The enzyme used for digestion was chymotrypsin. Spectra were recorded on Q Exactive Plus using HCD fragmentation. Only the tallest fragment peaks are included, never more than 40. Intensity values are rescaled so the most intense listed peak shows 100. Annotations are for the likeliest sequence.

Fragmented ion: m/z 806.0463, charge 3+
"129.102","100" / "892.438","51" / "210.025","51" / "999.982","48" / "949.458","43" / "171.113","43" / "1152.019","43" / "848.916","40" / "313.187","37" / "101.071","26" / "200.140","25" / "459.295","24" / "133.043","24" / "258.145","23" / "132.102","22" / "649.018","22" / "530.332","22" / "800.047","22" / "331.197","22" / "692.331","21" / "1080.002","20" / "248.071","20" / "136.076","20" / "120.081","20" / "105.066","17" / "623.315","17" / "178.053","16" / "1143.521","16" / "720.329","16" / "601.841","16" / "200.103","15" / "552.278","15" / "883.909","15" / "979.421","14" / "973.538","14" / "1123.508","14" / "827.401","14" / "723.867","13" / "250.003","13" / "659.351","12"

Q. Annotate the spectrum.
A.
- y17^2, 892.438
- y19^2, 999.982
- y18^2, 949.458
- b2, 171.113
- y22^2, 1152.019
- y16^2, 848.916
- y3-H2O, 313.187
- Imm-Q, 101.071
- int. AK, 200.140
- y4, 459.295
- Imm-C(cam), 133.043
- b3, 258.145
- y1, 132.102
- y5, 530.332
- precursor-H2O^3, 800.047
- y3, 331.197
- y20^2, 1080.002
- int. SC(cam), 248.071
- Imm-Y, 136.076
- y22-NH3^2, 1143.521
- y20^3, 720.329
- y12^2, 601.841
- int. QA, 200.103
- y17-NH3^2, 883.909
- b19^2, 979.421
- y21^2, 1123.508
- y14^2, 723.867
- y13^2, 659.351

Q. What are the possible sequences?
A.
- IGSC(cam)TNSSYEDMGRSAAVAKQAL (0.99)